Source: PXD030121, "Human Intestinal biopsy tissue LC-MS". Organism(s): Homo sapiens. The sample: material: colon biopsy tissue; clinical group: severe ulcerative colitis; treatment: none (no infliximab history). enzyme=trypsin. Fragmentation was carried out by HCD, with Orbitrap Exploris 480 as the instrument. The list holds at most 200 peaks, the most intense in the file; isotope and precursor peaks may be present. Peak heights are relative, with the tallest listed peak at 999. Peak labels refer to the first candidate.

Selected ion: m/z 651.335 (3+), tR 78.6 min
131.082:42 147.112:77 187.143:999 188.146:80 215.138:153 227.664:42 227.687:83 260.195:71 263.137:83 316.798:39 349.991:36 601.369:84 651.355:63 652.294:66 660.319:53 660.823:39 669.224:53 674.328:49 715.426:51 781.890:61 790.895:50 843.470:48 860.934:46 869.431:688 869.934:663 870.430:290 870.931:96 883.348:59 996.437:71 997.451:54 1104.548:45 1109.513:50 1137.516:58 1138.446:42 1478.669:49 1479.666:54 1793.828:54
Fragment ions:
147.11	y1 +K
260.20	y2 +I
601.37	y5 +PLM
843.47	y7 +QN
869.43	y15++
215.14	b2 +TI
883.35	b8
996.44	b9 +I
1109.51	b10 +L
781.89	y13-NH3++
187.14	a2
188.15	a2 isotope
869.93	y15++ isotope
870.43	y15++ 2nd isotope
870.93	y15++ 3rd isotope
Sequence: TISAQNMDILQNPLMIK + a sodium ion in place of a proton (+21.982 Da) (site open)
Confidence: highly likely, 90%
Source protein: Alpha-N-acetylgalactosaminidase (NAGA, P17050); Position in protein: 288-304; Protein's organism: Homo sapiens